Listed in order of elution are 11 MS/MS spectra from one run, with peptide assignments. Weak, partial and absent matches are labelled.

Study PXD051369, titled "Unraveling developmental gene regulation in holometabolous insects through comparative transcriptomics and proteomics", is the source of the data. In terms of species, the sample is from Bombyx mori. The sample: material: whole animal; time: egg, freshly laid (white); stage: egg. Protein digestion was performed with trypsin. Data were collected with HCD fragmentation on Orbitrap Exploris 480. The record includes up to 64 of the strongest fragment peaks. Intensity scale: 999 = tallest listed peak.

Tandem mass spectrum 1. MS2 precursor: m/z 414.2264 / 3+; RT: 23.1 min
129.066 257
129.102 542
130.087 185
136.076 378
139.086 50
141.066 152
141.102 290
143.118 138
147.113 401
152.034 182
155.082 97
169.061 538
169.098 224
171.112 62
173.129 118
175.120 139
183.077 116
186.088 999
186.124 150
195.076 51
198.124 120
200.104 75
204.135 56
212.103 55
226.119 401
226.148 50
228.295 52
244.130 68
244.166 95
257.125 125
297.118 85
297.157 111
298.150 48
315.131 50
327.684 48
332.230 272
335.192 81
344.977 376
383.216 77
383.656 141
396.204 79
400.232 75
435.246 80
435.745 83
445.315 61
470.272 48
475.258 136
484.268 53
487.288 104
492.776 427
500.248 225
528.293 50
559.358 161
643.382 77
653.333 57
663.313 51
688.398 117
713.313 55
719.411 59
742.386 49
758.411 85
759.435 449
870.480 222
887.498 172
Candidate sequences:
1) GQAPQAENLK[Carbamidomethyl]K (confidence 75%)
Neutral mass: 1239.657 Da
Ion assignments: 129.102 y1-H2O | 130.087 y1-NH3 | 141.102 internal AP-CO | 147.113 y1 | 169.061 b2-NH3 | 169.098 internal AP | 186.088 b2 | 198.124 internal PQ-CO | 200.104 internal QA | 226.119 internal PQ | 257.125 b3 | 297.118 internal AEN-H2O | 297.157 internal QAP | 315.131 internal AEN | 332.230 y2 | 435.246 y7-H2O^2 | 435.745 y7-NH3^2 | 445.315 y3 | 484.268 y8-NH3^2 | 492.776 y8^2 | 528.293 y9^2 | 559.358 y4 | 688.398 y5 | 759.435 y6 | 870.480 y7-NH3 | 887.498 y7

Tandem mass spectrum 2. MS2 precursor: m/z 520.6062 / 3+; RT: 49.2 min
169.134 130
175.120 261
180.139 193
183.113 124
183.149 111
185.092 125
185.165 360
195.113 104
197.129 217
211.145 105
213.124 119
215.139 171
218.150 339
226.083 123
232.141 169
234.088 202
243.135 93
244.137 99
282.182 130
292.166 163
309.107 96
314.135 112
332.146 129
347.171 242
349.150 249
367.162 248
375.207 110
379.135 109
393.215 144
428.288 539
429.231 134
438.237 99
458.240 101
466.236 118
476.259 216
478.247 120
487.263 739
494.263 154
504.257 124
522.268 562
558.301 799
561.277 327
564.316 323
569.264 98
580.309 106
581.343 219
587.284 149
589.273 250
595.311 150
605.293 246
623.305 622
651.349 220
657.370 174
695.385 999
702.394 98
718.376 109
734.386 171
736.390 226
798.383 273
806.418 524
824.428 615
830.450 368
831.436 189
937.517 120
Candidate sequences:
1) KYTTELENH[Oxidation]PLAK (confidence 75%)
Neutral mass: 1558.797 Da
Ion assignments: 218.150 y2 | 282.182 internal PLA | 292.166 b2 | 314.135 internal TTE-H2O | 332.146 internal TTE | 375.207 b3-H2O | 393.215 b3 | 428.288 y4 | 494.263 b4 | 564.316 y5-NH3 | 581.343 y5 | 595.311 a5 | 605.293 b5-H2O | 623.305 b5 | 695.385 y6 | 718.376 b6-H2O | 736.390 b6 | 806.418 y7-H2O | 824.428 y7 | 937.517 y8

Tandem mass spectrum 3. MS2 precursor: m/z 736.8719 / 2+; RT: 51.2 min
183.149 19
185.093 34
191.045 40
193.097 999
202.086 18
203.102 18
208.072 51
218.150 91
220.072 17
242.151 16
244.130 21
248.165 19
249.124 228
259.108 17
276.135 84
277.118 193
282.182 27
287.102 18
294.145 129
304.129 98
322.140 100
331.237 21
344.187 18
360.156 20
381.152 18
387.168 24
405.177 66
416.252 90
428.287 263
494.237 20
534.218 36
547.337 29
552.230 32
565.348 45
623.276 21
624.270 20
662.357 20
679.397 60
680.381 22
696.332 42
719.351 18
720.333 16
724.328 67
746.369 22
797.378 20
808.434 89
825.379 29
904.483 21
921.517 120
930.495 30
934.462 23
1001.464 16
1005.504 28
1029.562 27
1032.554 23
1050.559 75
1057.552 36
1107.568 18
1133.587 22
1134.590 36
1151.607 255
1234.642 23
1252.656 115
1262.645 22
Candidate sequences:
1) [Carbamidomethyl]-YTTELENHPLAK (confidence 85%)
Chemical formula: C65H101N17O22; Monoisotopic mass: 1471.7307 Da; Neutral mass: 1471.729 Da
Ion assignments: 185.093 internal TT-H2O | 193.097 a1 | 203.102 internal TT | 218.150 y2 | 282.182 internal PLA | 294.145 a2 | 304.129 b2-H2O | 322.140 b2 | 331.237 y3 | 381.152 internal ENH | 405.177 b3-H2O | 428.287 y4 | 494.237 internal LENH | 534.218 b4-H2O | 552.230 b4 | 565.348 y5 | 662.357 y6-NH3 | 679.397 y6 | 808.434 y7 | 904.483 y8-NH3 | 921.517 y8 | 1032.554 y9-H2O | 1050.559 y9 | 1133.587 y10-H2O | 1134.590 y10-NH3 | 1151.607 y10 | 1234.642 y11-H2O | 1252.656 y11

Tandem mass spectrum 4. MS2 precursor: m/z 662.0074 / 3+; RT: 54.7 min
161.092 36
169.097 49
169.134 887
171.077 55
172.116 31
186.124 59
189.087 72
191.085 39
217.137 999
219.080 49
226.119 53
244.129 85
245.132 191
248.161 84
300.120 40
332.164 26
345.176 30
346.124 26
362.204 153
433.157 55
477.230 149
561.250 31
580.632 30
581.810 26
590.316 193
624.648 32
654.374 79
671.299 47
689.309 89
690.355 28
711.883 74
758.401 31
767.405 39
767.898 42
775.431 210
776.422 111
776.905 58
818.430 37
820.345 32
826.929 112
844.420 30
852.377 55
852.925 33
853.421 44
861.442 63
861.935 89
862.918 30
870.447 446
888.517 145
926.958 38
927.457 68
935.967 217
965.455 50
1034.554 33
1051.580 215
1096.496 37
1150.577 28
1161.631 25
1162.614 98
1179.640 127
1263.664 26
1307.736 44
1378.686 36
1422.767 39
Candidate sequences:
1) IMSTEDKQYLK[Carbamidomethyl]LDNTK (confidence 75%)
Neutral mass: 1983.000 Da
Ion assignments: 161.092 internal ST-CO | 171.077 internal ST-H2O | 189.087 internal ST | 191.085 internal MS-CO | 217.137 a2 | 219.080 internal MS | 244.129 internal DK | 245.132 b2 | 248.161 y2 | 332.164 b3 | 345.176 y3-NH3 | 346.124 internal TED | 362.204 y3 | 433.157 internal STED | 477.230 y4 | 580.632 y14^3 | 581.810 y9-NH3^2 | 590.316 y5 | 654.374 y10^2 | 711.883 y11^2 | 758.401 y6-NH3 | 767.405 y12-H2O^2 | 767.898 y12-NH3^2 | 775.431 y6 | 826.929 y13^2 | 861.442 y14-H2O^2 | 861.935 y14-NH3^2 | 870.447 y14^2 | 888.517 y7 | 926.958 y15-H2O^2 | 927.457 y15-NH3^2 | 935.967 y15^2 | 1034.554 y8-NH3 | 1051.580 y8 | 1096.496 b9 | 1161.631 y9-H2O | 1162.614 y9-NH3 | 1179.640 y9 | 1307.736 y10 | 1422.767 y11

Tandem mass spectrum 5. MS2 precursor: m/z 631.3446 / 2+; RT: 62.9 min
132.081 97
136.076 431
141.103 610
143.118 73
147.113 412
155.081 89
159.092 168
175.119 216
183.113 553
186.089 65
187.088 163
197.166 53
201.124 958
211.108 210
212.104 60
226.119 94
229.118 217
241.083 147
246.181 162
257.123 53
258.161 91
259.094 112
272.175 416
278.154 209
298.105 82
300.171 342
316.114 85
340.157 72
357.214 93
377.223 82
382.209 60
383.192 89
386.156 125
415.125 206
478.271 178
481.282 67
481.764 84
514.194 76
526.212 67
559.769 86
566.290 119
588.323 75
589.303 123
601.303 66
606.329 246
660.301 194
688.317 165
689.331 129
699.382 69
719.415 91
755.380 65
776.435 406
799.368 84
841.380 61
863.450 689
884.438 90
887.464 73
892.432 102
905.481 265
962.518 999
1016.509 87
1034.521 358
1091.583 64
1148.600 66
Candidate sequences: unidentified
Neutral mass: 1260.675 Da

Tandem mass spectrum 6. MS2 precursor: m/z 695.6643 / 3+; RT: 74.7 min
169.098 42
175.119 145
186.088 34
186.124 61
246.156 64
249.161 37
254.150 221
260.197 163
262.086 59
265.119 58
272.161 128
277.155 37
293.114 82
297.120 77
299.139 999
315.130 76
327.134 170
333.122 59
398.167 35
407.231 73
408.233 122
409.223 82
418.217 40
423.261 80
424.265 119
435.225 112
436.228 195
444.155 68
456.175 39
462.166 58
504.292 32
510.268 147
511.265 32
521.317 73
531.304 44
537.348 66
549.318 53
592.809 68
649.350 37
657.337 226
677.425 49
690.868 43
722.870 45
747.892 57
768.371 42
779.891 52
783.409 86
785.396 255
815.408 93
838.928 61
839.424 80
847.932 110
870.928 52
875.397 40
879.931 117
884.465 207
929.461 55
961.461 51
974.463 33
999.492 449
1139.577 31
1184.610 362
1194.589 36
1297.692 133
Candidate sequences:
1) YYEANM[Oxidation]IK[Carbamidomethyl]DVQFTYAR (confidence 90%)
Chemical formula: C94H137N23O29S; Monoisotopic mass: 2083.9673 Da; Source protein: Vitellogenin (A0A8R2M827); Taxon: Bombyx mori; Neutral mass: 2083.971 Da
Ion assignments: 175.119 y1 | 186.088 internal AN | 246.156 y2 | 262.086 internal NM[Oxidation] | 265.119 internal TY | 293.114 internal YE | 297.120 internal EAN-H2O | 299.139 a2 | 315.130 internal EAN | 327.134 b2 | 333.122 internal ANM[Oxidation] | 409.223 y3 | 456.175 b3 | 462.166 internal EANM[Oxidation] | 510.268 y4 | 592.809 y9^2 | 649.350 y10^2 | 657.337 y5 | 690.868 y11-CH4SO^2 | 722.870 y11^2 | 747.892 y12-CH4SO^2 | 768.371 y6-NH3 | 779.891 y12^2 | 783.409 y13-CH4SO^2 | 785.396 y6 | 815.408 y13^2 | 847.932 y14-CH4SO^2 | 870.928 y14-H2O^2 | 879.931 y14^2 | 884.465 y7 | 929.461 y15-CH4SO^2 | 961.461 y15^2 | 999.492 y8 | 1184.610 y9 | 1297.692 y10

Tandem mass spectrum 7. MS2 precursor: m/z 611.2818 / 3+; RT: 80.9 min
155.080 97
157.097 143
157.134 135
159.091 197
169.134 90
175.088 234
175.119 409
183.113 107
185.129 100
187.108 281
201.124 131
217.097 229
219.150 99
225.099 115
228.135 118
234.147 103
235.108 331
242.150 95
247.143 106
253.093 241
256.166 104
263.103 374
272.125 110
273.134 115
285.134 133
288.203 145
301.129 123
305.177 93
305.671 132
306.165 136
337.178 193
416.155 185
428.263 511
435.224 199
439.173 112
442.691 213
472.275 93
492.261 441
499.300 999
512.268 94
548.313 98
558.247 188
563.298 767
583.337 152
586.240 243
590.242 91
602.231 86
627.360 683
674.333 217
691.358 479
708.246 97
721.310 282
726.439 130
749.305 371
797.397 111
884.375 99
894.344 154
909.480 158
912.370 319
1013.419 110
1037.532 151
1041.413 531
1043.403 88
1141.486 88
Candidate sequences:
1) FWDHYYEVQAGM[Oxidation]LR at M+1 (confidence 99%)
Chemical formula: C85H115N21O23S; Monoisotopic mass: 1829.8195 Da; Neutral mass: 1830.824 Da (M+1 peak)
Ion assignments: 159.091 imm W | 175.119 y1 | 288.203 y2 | 416.155 internal DHY | 428.263 y4-CH4SO | 439.173 internal WDH | 492.261 y4 | 499.300 y5-CH4SO | 558.247 a4 | 563.298 y5 | 586.240 b4 | 627.360 y6-CH4SO | 674.333 y6-NH3 | 691.358 y6 | 721.310 a5 | 749.305 b5 | 884.375 a6 | 912.370 b6 | 1013.419 a7 | 1041.413 b7

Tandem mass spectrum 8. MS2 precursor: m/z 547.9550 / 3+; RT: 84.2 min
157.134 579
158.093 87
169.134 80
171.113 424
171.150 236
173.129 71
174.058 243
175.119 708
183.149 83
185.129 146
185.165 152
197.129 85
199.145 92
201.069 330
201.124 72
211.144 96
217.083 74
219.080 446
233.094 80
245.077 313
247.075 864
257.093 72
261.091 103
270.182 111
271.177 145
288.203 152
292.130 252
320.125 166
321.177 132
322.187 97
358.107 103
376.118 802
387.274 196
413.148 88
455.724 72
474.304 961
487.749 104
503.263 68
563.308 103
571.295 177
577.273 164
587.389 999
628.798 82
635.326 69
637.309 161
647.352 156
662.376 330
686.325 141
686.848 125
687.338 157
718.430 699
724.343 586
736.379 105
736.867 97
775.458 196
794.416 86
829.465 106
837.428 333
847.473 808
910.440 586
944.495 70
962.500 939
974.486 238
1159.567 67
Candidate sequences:
1) AVVVNGQHIFTFD[Dehydrated]GR (confidence 50%)
2) AVVVNGQHIFT[Dehydrated]FDGR (confidence 35%)
Positional isomers that this scan does not fully resolve.
Neutral mass: 1640.843 Da
Ion assignments under the best match: 158.093 y1-NH3 | 171.113 b2 | 175.119 y1 | 270.182 b3 | 487.749 y8^2 | 577.273 y5 | 628.798 y11-NH3^2 | 637.309 y11^2 | 686.848 y12^2 | 724.343 y6 | 736.379 y13^2 | 837.428 y7 | 974.486 y8 | 1159.567 y10

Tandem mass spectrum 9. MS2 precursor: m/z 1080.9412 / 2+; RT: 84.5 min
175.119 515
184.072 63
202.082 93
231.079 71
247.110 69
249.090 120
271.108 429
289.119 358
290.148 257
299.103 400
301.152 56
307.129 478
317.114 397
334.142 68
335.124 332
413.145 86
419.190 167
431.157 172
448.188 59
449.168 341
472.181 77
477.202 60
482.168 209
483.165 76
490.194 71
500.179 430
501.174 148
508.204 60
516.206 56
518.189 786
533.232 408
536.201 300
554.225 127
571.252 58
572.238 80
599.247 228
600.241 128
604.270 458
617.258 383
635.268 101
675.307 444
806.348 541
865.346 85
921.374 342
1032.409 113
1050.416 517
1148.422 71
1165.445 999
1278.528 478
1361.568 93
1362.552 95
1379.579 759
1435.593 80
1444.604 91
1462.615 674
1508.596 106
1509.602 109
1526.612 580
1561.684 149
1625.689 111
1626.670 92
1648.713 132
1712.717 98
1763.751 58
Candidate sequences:
1) [Acetyl]-EYNSVM[Oxidation]TLDEDMAANEDR (confidence 65%)
Neutral mass: 2159.868 Da
Ion assignments: 175.119 y1 | 184.072 internal NS-H2O | 202.082 internal NS | 231.079 internal M[Oxidation]T-H2O | 247.110 internal VM[Oxidation] | 249.090 internal M[Oxidation]T | 290.148 y2 | 301.152 internal NSV | 307.129 a2 | 317.114 b2-H2O | 334.142 internal SVM[Oxidation] | 335.124 b2 | 419.190 y3 | 431.157 b3-H2O | 448.188 internal NSVM[Oxidation] | 449.168 b3 | 477.202 internal M[Oxidation]TLD | 508.204 a4 | 516.206 y4-NH3 | 518.189 b4-H2O | 533.232 y4 | 536.201 b4 | 604.270 y5 | 617.258 b5-H2O | 635.268 b5 | 675.307 y6 | 806.348 y7 | 865.346 b7-H2O | 921.374 y8 | 1032.409 y9-H2O | 1050.416 y9 | 1148.422 y10-NH3 | 1165.445 y10 | 1278.528 y11 | 1361.568 y12-H2O | 1362.552 y12-NH3 | 1379.579 y12 | 1462.615 y13-CH4SO | 1508.596 y13-H2O | 1509.602 y13-H2O 13C | 1526.612 y13 | 1561.684 y14-CH4SO | 1625.689 y14 | 1648.713 y15-CH4SO | 1712.717 y15

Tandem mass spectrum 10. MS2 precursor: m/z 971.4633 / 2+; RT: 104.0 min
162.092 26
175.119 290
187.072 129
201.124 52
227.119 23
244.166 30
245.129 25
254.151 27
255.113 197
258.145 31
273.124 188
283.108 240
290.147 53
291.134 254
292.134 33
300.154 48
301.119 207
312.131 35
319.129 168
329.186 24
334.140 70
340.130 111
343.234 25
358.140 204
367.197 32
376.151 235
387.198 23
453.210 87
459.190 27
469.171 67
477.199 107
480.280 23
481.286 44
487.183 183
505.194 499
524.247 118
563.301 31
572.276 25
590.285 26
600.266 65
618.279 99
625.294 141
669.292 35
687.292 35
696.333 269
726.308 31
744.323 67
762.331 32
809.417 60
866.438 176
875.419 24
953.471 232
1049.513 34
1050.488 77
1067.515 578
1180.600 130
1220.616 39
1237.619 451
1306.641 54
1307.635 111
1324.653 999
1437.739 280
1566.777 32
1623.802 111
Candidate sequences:
1) [Acetyl]-EFGEISGINSGIATAYDR (confidence 65%)
Neutral mass: 1940.912 Da
Ion assignments: 175.119 y1 | 187.072 internal GE | 201.124 internal IS | 258.145 internal ISG | 290.147 y2 | 291.134 a2 | 300.154 internal GEI | 301.119 b2-H2O | 319.129 b2 | 334.140 internal FGE | 358.140 b3-H2O | 376.151 b3 | 453.210 y3 | 477.199 a4 | 487.183 b4-H2O | 505.194 b4 | 524.247 y4 | 590.285 a5 | 600.266 b5-H2O | 618.279 b5 | 625.294 y5 | 696.333 y6 | 744.323 b7-H2O | 762.331 b7 | 809.417 y7 | 866.438 y8 | 875.419 b8 | 953.471 y9 | 1049.513 y10-H2O | 1050.488 y10-NH3 | 1067.515 y10 | 1180.600 y11 | 1237.619 y12 | 1306.641 y13-H2O | 1307.635 y13-NH3 | 1324.653 y13 | 1437.739 y14 | 1566.777 y15 | 1623.802 y16

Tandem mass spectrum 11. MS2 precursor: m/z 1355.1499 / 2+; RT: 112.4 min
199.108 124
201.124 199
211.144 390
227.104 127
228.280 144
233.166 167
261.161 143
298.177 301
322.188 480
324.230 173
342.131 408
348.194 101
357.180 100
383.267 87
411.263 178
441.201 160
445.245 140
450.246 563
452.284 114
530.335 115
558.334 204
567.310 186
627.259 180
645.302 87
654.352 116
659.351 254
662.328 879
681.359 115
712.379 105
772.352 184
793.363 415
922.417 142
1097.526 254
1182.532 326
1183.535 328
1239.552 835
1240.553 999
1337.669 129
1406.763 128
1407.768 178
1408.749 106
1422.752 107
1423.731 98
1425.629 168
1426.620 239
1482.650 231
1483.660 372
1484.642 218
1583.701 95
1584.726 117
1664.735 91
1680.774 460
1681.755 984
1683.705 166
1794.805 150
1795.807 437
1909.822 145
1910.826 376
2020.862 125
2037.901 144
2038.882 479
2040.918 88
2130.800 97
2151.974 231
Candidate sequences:
1) FISPIIQDNPTGWGPYEMPDQFR at M+1 (confidence 95%)
Chemical formula: C125H178N30O36S; Monoisotopic mass: 2707.2741 Da; Source protein: Eukaryotic translation initiation factor 3 subunit D (eIF3-S7, Q0ZB77); Taxon: Bombyx mori; Neutral mass: 2708.285 Da (M+1 peak)
Ion assignments: 233.166 a2 | 261.161 b2 | 298.177 internal ISP | 322.188 y2 | 324.230 internal PII | 348.194 b3 | 357.180 internal IQD | 411.263 internal ISPI | 445.245 b4 | 450.246 y3 | 530.335 a5 | 558.334 b5 | 645.302 y5-NH3 | 662.328 y5 | 681.359 internal PIIQDN | 793.363 y6 | 922.417 y7 | 1182.532 y9 | 1183.535 y9 13C | 1239.552 y10 | 1240.553 y10 13C | 1425.629 y11 | 1426.620 y11 13C | 1482.650 y12 | 1483.660 y12 13C | 1583.701 y13 | 1680.774 y14 | 1794.805 y15 | 1795.807 y15 13C | 1909.822 y16 | 1910.826 y16 13C | 2020.862 y17-NH3 | 2037.901 y17